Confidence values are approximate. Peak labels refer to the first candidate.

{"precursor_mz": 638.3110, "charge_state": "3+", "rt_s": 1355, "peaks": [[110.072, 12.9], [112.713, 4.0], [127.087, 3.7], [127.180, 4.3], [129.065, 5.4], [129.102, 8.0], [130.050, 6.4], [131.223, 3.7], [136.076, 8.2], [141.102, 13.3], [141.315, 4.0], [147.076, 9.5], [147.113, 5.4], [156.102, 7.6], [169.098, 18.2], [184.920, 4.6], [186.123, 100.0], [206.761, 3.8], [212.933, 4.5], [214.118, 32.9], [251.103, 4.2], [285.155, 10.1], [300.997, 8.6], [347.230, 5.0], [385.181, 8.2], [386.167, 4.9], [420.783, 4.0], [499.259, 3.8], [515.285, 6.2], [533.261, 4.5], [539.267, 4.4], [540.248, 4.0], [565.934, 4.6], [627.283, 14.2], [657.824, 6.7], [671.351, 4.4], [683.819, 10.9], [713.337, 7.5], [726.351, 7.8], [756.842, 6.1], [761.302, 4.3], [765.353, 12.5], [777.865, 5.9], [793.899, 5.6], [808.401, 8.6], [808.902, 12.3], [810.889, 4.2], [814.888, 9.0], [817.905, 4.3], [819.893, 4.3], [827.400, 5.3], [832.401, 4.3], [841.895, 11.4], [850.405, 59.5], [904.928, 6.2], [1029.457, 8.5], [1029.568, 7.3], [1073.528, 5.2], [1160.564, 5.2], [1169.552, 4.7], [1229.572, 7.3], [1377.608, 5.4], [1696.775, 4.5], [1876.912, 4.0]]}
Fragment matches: 147.076 is y1 +Q; 540.248 is y4 +HQQ; 627.283 is y5 +S; 726.351 is y6 +V; 827.400 is y7 +T; 1029.457 is y9 +DS; 1229.572 is y10 +K[Lactyl]; 683.819 is y11^2 +H; 765.353 is y12^2 +Y; 814.888 is y13^2 +V; 850.405 is y14^2 +A; 214.118 is b2 +NV; 285.155 is b3 +A; 819.893 is b14^2; 129.065 is y1-H2O; 130.050 is y1-NH3; 385.181 is y3-H2O; 386.167 is y3-NH3; 756.842 is y12-NH3^2; 841.895 is y14-NH3^2; 1169.552 is b10-H2O; 810.889 is b14-H2O^2; 186.123 is a2; 110.072 is imm(H); 136.076 is imm(Y)
Possible identities:
  NVAVYHK[Lactyl]DSTVSHQQQ	0.90
Modified residues: lactylation on K7
Formula: C81H125N25O29
Monoisotopic mass: 1911.9075 Da
Intensity explained: 61%
Bonds covered: 12 of 15
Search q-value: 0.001
From protein: Allergen Cr-PI-like (LOC113214392, A0A6J1TCU3)
Protein positions: 695-710

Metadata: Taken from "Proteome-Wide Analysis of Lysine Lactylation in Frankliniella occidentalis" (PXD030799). Sample organism: Frankliniella sp. BIOUG14947-G11. Conditions of this sample: material: whole insect; extract: anti-lactyllysine immunoaffinity enrichment. Proteins were cut into peptides with trypsin. Spectra were recorded on Q Exactive HF using HCD fragmentation.